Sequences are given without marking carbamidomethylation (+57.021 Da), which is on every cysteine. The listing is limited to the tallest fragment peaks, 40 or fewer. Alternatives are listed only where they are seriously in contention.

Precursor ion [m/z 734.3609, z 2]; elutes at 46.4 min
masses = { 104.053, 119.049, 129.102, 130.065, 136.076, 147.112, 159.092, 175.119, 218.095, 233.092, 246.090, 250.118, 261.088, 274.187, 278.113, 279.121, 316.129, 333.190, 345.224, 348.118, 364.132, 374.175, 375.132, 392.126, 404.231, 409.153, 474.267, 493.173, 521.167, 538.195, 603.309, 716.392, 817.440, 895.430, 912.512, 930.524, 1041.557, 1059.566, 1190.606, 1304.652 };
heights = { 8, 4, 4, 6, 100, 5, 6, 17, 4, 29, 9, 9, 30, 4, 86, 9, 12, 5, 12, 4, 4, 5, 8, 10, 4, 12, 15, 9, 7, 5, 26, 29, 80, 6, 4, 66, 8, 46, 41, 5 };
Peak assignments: no ion series assigned
Peptide call: unidentified
Observed mass: 1466.707 Da

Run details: Cleavage enzyme: trypsin. Tandem mass spectra were obtained by HCD.